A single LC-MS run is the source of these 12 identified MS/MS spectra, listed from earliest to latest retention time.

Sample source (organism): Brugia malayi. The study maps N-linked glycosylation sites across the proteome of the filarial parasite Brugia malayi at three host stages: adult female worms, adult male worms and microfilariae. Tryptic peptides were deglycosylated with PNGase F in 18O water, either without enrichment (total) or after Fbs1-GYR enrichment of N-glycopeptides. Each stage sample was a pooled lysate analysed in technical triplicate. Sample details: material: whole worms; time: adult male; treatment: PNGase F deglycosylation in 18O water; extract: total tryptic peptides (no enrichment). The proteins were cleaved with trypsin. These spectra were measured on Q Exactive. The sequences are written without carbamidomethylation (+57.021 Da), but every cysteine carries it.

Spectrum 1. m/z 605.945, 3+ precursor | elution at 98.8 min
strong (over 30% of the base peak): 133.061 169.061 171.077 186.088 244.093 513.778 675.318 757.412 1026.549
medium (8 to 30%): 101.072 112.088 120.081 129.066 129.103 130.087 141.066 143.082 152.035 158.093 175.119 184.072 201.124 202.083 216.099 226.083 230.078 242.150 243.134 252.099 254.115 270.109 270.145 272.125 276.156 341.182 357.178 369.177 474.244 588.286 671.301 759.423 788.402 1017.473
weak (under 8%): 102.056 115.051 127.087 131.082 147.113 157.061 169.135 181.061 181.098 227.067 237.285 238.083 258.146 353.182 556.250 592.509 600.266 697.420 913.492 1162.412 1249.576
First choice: DQLENAQNDLSNANNR, firm
Ions assigned:
101.07 → imm. Q
102.06 → imm. E
112.09 → imm. R-NH3
158.09 → y1-NH3
175.12 → y1
216.10 → a2
226.08 → b2-H2O
227.07 → b2-NH3
244.09 → b2
357.18 → b3
474.24 → y4
588.29 → y5
600.27 → b5
671.30 → b6
675.32 → y6
788.40 → y7
1017.47 → y9

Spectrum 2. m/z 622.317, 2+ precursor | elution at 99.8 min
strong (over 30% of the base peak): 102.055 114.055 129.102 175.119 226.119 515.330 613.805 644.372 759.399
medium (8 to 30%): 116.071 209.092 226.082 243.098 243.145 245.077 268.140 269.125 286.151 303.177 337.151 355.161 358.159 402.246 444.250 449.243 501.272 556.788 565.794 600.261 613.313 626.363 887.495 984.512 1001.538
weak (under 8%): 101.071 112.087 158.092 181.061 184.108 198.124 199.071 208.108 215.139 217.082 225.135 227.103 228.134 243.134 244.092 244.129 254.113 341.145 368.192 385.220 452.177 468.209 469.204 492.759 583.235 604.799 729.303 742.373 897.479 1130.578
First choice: (+42.01)-AENKDELVQR, firm
Ions assigned:
101.07 → imm. Q
102.06 → imm. E
112.09 → imm. R-NH3
114.06 → b1
158.09 → y1-NH3
175.12 → y1
215.14 → EL-CO internal
217.08 → DE-CO internal
226.08 → EN-H2O internal
228.13 → VQ internal
243.10 → b2
243.13 → EL internal
243.15 → NK internal
244.09 → EN internal
244.13 → KD internal
245.08 → DE internal
286.15 → y2-NH3
303.18 → y2
358.16 → DEL internal
385.22 → y3-NH3
402.25 → y3
444.25 → y7++
468.21 → b4-NH3
492.76 → y8-NH3++
501.27 → y8++
515.33 → y4
556.79 → y9-H2O++
565.79 → y9++
583.24 → b5-NH3
600.26 → b5
613.31 → prec-H2O++
613.81 → prec-NH3++
626.36 → y5-H2O
644.37 → y5
729.30 → b6
742.37 → y6-NH3
759.40 → y6
887.50 → y7
984.51 → y8-NH3
1001.54 → y8
1130.58 → y9

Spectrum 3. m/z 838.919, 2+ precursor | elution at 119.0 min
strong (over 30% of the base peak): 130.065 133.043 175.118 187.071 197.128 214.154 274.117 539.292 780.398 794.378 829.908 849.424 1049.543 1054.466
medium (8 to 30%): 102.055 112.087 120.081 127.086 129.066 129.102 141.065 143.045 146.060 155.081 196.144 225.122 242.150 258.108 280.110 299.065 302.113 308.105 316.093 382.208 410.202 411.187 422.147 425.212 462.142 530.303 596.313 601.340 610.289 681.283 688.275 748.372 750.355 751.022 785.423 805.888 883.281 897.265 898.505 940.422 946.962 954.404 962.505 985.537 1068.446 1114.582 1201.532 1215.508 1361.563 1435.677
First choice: QLGEAESLTM(+15.99)ANLQR, firm
Ions assigned:
102.06 → imm. E
112.09 → imm. R-NH3
175.12 → y1
214.15 → a2
225.12 → b2-NH3
242.15 → b2
258.11 → GEA internal
410.20 → b4-H2O
411.19 → b4-NH3
425.21 → y7++
530.30 → y4
601.34 → y5
610.29 → b6-H2O
748.37 → y6
785.42 → y7-CH4SO
829.91 → prec-H2O++
849.42 → y7
898.51 → y8-CH4SO
962.51 → y8
985.54 → y9-CH4SO
1049.54 → y9
1114.58 → y10-CH4SO
1435.68 → y13

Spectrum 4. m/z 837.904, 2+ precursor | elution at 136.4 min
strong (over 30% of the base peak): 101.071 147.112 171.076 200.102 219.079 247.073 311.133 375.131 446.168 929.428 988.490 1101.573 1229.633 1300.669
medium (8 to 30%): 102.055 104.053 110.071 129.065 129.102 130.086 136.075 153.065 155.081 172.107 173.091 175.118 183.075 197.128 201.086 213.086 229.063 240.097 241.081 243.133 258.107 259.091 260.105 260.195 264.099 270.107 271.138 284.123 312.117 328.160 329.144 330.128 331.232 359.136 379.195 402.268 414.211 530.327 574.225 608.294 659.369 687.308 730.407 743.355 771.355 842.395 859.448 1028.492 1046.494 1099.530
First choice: DMQAQLEEAEQAALK, firm
Ions assigned:
101.07 → imm. Q
102.06 → imm. E
104.05 → imm. M
129.10 → y1-H2O
130.09 → y1-NH3
147.11 → y1
172.11 → QA-CO internal
173.09 → EA-CO internal
183.08 → EA-H2O internal
200.10 → QA internal
201.09 → EA internal
219.08 → a2
229.06 → b2-H2O
240.10 → EQ-H2O internal
241.08 → EE-H2O internal
243.13 → LE internal
247.07 → b2
258.11 → EQ internal
259.09 → EE internal
260.11 → MQ internal
260.20 → y2
271.14 → QAA internal
311.13 → AEQ-H2O internal
312.12 → EEA-H2O internal
328.16 → QAQ internal
329.14 → AEQ internal
330.13 → EEA internal
331.23 → y3
375.13 → b3
402.27 → y4
446.17 → b4
530.33 → y5
574.23 → b5
659.37 → y6
687.31 → b6
730.41 → y7
859.45 → y8
988.49 → y9
1101.57 → y10
1229.63 → y11
1300.67 → y12

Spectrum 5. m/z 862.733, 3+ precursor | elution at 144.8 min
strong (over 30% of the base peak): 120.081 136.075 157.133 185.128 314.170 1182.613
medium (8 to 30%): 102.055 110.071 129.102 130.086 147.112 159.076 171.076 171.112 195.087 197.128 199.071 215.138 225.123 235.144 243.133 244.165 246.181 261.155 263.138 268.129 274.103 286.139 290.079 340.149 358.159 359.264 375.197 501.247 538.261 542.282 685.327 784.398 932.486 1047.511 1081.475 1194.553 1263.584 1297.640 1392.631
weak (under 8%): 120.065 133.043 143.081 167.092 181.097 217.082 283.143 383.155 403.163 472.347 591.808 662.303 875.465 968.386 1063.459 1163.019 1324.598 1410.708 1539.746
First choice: VYSYGHCTLIESEDGNCELIVK, firm
Ions assigned:
102.06 → imm. E
110.07 → imm. H
129.10 → y1-H2O
130.09 → y1-NH3
133.04 → imm. C(cam)
136.08 → imm. Y
147.11 → y1
235.14 → a2
246.18 → y2
263.14 → b2
359.26 → y3
403.16 → CEL internal
472.35 → y4
662.30 → b11++
875.47 → y7
932.49 → y8
968.39 → b8
1047.51 → y9
1063.46 → b9-H2O
1081.48 → b9
1194.55 → b10
1263.58 → y11
1392.63 → y12
Probable co-eluting peptide: AIEIDPTSIVFYNNK [z=2] - b2 185.13, y2 261.16, b3 314.17, y3 375.20, y4 538.26, b5 542.28, y5 685.33, y6 784.40, y10 1182.61, y11 1297.64

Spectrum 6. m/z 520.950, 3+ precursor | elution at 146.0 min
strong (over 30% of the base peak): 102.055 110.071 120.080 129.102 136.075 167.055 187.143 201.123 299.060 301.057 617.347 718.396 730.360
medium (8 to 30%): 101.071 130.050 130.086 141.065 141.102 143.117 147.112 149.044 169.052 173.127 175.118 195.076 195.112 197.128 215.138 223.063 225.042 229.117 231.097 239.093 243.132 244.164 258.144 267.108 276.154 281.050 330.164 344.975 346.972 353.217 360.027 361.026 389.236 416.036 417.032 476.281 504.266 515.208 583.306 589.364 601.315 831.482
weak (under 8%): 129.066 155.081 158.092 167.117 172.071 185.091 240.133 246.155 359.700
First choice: KLEETEITLDLEK, firm
Ions assigned:
102.06 → imm. E
129.10 → y1-H2O
130.09 → y1-NH3
147.11 → y1
258.14 → y2-H2O
276.15 → y2
330.16 → TLD internal
353.22 → b3-H2O
359.70 → y6++
389.24 → y3
504.27 → y4
583.31 → b5-H2O
601.32 → b5
617.35 → y5
718.40 → y6
730.36 → b6
831.48 → y7

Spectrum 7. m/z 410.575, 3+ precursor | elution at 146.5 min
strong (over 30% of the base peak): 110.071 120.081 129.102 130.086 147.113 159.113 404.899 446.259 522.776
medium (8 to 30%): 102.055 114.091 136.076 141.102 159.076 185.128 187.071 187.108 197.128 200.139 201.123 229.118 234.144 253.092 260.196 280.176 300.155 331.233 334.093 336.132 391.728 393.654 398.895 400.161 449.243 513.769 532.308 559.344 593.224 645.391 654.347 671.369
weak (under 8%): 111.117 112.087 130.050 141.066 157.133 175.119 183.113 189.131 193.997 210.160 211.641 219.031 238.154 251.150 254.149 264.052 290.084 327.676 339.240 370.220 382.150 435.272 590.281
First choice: KKVEGEIDALK, firm
Ions assigned:
102.06 → imm. E
129.10 → b2++
130.09 → y1-NH3
147.11 → y1
260.20 → y2
280.18 → y5++
300.16 → GEI internal
327.68 → b6-NH3++
331.23 → y3
339.24 → b3-NH3
404.90 → prec-NH3+++
446.26 → y4
559.34 → y5
654.35 → b6-NH3
671.37 → b6

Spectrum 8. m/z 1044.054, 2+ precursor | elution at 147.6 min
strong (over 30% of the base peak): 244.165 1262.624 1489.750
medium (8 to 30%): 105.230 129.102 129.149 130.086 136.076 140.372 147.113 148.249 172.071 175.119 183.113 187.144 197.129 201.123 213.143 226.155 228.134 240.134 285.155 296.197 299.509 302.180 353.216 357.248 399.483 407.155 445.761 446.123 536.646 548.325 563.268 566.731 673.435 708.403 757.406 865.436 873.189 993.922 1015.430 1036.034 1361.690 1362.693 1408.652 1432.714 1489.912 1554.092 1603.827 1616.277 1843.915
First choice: VTLNGIGAVNYEVGDDLIPK, good
Ions assigned:
129.10 → y1-H2O
130.09 → y1-NH3
136.08 → imm. Y
147.11 → y1
172.07 → NG internal
183.11 → b2-H2O
201.12 → b2
226.16 → y2-H2O
228.13 → LN internal
244.17 → y2
285.16 → LNG internal
296.20 → b3-H2O
357.25 → y3
407.16 → NYE internal
708.40 → b8-H2O
757.41 → y7
1262.62 → y11
1361.69 → y12
1362.69 → y12 isotope
1432.71 → y13
1489.75 → y14

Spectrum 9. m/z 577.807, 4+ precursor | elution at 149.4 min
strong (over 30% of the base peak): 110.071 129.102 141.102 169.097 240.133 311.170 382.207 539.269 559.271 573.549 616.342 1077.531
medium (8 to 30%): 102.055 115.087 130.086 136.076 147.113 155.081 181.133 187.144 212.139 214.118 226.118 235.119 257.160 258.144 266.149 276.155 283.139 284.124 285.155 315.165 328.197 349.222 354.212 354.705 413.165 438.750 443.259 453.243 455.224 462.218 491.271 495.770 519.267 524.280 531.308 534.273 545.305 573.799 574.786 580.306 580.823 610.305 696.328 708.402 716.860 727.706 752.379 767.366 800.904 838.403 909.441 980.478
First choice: KADKPPAPAGGVAAPAAAAHPGEEK, firm
Ions assigned:
102.06 → imm. E
110.07 → imm. H
129.10 → y1-H2O
130.09 → y1-NH3
141.10 → PA-CO internal
147.11 → y1
155.08 → PG internal
169.10 → PA internal
214.12 → GGV internal
226.12 → PAG internal
235.12 → HP internal
240.13 → APA internal
258.14 → y2-H2O
266.15 → PPA internal
276.16 → y2
283.14 → PAGG internal
284.12 → PGE internal
285.16 → AGGV internal
311.17 → AAPA internal
315.17 → b3
354.71 → b7++
382.21 → PAGGV internal
413.17 → PGEE internal
438.75 → b9++
443.26 → b4
453.24 → PAGGVA internal
455.22 → y9++
462.22 → y4
495.77 → b11++
519.27 → PAAAAH internal
534.27 → y18+++
539.27 → y11++
545.31 → b12++
559.27 → y5
573.55 → prec-NH3++++
573.80 → prec-NH3++++ isotope
574.79 → y12++
580.82 → b13++
610.31 → y13++
616.34 → b14++
696.33 → y6
708.40 → b7
716.86 → y16++
752.38 → y17++
767.37 → y7
800.90 → y18++
838.40 → y8
909.44 → y9
980.48 → y10
1077.53 → y11

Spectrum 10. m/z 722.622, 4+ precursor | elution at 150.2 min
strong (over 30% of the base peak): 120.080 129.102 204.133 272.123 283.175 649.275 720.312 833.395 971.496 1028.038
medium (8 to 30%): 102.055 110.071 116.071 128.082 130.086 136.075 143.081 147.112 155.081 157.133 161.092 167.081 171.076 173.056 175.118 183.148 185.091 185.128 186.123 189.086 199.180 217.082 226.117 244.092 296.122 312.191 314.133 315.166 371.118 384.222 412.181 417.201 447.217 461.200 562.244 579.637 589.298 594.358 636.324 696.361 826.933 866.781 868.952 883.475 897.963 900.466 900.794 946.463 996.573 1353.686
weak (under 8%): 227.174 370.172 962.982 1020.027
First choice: STTPGKPITINENKPSEFIIASDNEGK, firm
Ions assigned:
102.06 → imm. E
120.08 → imm. F
129.10 → y1-H2O
130.09 → y1-NH3
147.11 → y1
155.08 → PG internal
157.13 → IA-CO internal
161.09 → a2
167.08 → PS-H2O internal
171.08 → b2-H2O
185.09 → PS internal
185.13 → IA internal
186.12 → y2-H2O
189.09 → b2
199.18 → II-CO internal
204.13 → y2
217.08 → SE internal
227.17 → II internal
244.09 → NE internal
272.12 → b3-H2O
283.18 → PGK internal
296.12 → PSE-H2O internal
312.19 → PIT internal
314.13 → PSE internal
315.17 → y3-H2O
384.22 → TPGK internal
417.20 → y8++
447.22 → y4
461.20 → PSEF internal
562.24 → y5
594.36 → PGKPIT internal
649.28 → y6
720.31 → y7
833.40 → y8
866.78 → y24+++
897.96 → b17++
900.47 → y25+++
900.79 → y25+++ isotope
962.98 → b18-NH3++
971.50 → b18++
996.57 → b10
1028.04 → b19++
1353.69 → b13

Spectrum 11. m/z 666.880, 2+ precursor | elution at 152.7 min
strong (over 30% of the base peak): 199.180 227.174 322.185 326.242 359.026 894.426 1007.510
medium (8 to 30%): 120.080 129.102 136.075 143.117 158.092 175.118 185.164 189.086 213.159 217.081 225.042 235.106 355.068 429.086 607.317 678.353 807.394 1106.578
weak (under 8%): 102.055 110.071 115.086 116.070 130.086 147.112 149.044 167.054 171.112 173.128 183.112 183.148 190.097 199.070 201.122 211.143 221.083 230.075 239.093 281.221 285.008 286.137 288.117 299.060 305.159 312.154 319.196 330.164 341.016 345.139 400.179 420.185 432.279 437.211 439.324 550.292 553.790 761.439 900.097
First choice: LLVISEAGLDFR, firm
Ions assigned:
102.06 → imm. E
120.08 → imm. F
158.09 → y1-NH3
173.13 → IS-CO internal
175.12 → y1
183.11 → IS-H2O internal
185.16 → LV-CO internal
189.09 → SE-CO internal
199.07 → SE-H2O internal
199.18 → a2
201.12 → IS internal
213.16 → LV internal
217.08 → SE internal
227.17 → b2
286.14 → GLD internal
288.12 → SEA internal
305.16 → y2-NH3
312.15 → ISE-H2O internal
322.19 → y2
326.24 → b3
330.16 → ISE internal
345.14 → SEAG internal
420.19 → y3-NH3
437.21 → y3
439.32 → b4
550.29 → y4
553.79 → y10++
607.32 → y5
678.35 → y6
807.39 → y7
894.43 → y8
1007.51 → y9
1106.58 → y10
Probable co-eluting peptide: AVNDIGQSEPLISEIITAK [z=3] - y1 147.11, b2 171.11, y3 319.20, b4 400.18, y4 432.28, y7 761.44

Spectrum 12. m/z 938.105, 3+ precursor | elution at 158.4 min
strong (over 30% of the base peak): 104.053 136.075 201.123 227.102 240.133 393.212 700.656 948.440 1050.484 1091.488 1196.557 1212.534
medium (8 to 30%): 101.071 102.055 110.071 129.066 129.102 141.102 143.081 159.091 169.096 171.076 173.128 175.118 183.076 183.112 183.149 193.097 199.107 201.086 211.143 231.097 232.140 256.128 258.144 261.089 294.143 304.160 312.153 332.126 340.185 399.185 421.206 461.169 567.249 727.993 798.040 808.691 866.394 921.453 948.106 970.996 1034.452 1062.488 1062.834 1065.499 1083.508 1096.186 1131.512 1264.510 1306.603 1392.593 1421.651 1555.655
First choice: VTGYPLPEITWYKDDQMLNEDER, good
Ions assigned:
101.07 → imm. Q
102.06 → imm. E
104.05 → imm. M
136.08 → imm. Y
159.09 → imm. W
173.13 → a2
175.12 → y1
183.11 → b2-H2O
201.12 → b2
240.13 → b3-H2O
258.14 → b3
304.16 → y2
340.19 → LPE internal
393.21 → a4
421.21 → b4
1034.45 → y8
1091.49 → y17++
1196.56 → y19++
1264.51 → y10
1306.60 → y21++
1392.59 → y11
1555.66 → y12